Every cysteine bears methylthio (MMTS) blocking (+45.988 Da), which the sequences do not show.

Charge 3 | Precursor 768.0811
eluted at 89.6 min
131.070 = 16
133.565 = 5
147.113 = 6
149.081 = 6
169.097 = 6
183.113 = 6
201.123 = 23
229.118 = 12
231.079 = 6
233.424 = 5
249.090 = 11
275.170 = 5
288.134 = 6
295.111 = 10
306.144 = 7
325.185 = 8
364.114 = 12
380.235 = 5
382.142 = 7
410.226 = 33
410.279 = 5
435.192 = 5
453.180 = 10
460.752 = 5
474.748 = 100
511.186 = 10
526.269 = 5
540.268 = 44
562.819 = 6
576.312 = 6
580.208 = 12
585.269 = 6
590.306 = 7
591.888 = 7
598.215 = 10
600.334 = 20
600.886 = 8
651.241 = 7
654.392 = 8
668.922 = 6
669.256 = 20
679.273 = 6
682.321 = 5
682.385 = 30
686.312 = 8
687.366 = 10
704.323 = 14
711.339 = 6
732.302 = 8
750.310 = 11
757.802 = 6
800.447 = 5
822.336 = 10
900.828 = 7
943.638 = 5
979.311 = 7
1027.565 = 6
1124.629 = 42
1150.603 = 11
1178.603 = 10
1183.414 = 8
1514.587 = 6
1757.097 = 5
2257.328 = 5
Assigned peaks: 147.113 is y1, 275.170 is y2, 600.334 is y5, 687.366 is y6, 800.447 is y7, 1124.629 is y11, 562.819 is y11++, 682.385 is b6, 410.226 is b7++, 474.748 is b8++, 540.268 is b9++, 1178.603 is b10, 654.392 is a6, 1150.603 is a10, 183.113 is internal LS-H2O, 201.123 is internal LS, 229.118 is internal EV, 325.185 is internal PGGL
Proposed sequence: RTEVPVHEMVPGGLLSPDLQK [99%]
Mods: none; Calculated monoisotopic mass: 2301.2151 Da; Precursor error: +2.8 ppm; Intensity explained: 52%; Bond coverage: 10 of 20; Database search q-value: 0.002; Protein match: Uncharacterized protein (AXG93_209s1180, A0A176VHK3); Protein positions: 578-598; Observed mass: 2301.221 Da; Order not fixed by the main ion series: R1-V6, P11-L14, P17-L19

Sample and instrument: Material from Marchantia polymorpha was analysed. Protease: trypsin. Setup: Orbitrap Exploris 480, HCD.